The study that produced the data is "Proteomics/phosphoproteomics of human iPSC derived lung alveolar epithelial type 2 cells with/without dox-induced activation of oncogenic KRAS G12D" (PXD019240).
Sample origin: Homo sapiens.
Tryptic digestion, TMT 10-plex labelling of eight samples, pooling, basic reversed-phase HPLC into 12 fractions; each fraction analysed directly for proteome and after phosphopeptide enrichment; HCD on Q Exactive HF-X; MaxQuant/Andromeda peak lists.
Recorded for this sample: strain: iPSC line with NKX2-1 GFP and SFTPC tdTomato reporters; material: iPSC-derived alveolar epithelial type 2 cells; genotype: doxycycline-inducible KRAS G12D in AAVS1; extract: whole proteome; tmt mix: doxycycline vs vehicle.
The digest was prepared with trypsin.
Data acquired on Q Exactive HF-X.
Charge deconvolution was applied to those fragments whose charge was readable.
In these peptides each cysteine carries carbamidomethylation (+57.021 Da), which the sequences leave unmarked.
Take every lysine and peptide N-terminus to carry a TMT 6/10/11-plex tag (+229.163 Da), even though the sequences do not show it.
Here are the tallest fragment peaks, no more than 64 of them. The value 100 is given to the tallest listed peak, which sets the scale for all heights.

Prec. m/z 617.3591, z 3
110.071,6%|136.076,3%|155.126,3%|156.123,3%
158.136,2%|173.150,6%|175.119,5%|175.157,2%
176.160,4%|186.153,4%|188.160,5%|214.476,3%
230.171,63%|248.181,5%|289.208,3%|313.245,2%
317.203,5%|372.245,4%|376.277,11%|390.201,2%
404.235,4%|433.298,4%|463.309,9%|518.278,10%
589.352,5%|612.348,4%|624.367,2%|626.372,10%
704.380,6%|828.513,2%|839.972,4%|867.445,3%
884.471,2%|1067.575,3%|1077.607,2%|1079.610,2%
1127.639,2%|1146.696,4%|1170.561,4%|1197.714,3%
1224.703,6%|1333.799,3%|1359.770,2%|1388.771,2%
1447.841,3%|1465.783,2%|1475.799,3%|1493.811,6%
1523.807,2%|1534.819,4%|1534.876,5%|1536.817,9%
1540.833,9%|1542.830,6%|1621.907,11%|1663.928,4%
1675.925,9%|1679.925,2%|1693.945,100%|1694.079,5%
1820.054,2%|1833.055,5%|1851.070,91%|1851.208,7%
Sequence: SSNVSYKYSK 0.90
Modified residues: only the fixed ones
Molecular formula: C75[13C]12H139N16[15N]3O24
Mass error: +0.0 ppm
Intensity explained: 26%
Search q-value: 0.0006
Protein match: Cation-independent mannose-6-phosphate receptor (IGF2R, P11717)
Location: 2346-2355
Matched peaks: 136.076 (imm(Y)), 230.171 (whole tag), 289.208 (a(1)), 317.203 (b(1)), 376.277 (y(1)), 404.235 (b(2)), 463.309 (y(2)), 518.278 (b(3)), 626.372 (y(3)), 704.380 (b(5)), 867.445 (b(6)), 1146.696 (y(5)), 1224.703 (b(7))